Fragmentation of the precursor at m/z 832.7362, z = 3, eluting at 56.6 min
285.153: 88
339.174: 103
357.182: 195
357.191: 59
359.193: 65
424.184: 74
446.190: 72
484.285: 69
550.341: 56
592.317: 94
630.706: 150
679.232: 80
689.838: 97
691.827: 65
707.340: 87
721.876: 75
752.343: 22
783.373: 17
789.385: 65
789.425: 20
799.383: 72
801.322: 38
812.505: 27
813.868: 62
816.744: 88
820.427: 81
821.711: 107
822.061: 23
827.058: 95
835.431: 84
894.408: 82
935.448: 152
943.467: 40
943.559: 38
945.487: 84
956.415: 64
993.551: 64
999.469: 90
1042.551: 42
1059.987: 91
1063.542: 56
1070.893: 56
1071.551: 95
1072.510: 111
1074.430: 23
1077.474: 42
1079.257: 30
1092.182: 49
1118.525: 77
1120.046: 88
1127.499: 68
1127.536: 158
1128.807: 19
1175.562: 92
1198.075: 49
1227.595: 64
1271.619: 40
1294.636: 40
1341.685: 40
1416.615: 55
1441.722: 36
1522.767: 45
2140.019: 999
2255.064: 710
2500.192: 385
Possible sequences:
1) NKNPETEQESLYKDLDQMSVK	0.90
PTMs: none
Elemental formula: C105H170N28O40S
Error: +0.7 ppm
Intensity explained: 33%
Cleavages seen: 8 of 20
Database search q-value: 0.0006
Source protein: N-acetylmuramic acid 6-phosphate etherase (murQ, A0A1M5J499)
Residues: 3-23
Organism: Flavobacterium johnsoniae
Residues the ladder does not order: N1-K2, P4-Y12, Q17-V20
Fragment annotation: [(592.317, "y5"), (707.340, "y6 +D"), (820.427, "y7 +L"), (935.448, "y8 +D"), (1063.542, "y9 +K"), (2140.019, "y18"), (1127.536, "y19(2+) +N"), (357.191, "b3 +NKN"), (1175.562, "b20(2+)"), (1118.525, "y19-H2O(2+)"), (339.174, "b3-H2O"), (1416.615, "b12-NH3"), (827.058, "p-NH3(3+)")]

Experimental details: Sample species: Flavobacterium johnsoniae. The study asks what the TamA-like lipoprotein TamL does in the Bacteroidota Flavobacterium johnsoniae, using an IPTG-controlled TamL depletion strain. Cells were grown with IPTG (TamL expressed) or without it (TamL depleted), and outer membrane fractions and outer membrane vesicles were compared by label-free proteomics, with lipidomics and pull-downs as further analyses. The proteins had been digested by trypsin. The instrument used was timsTOF Pro.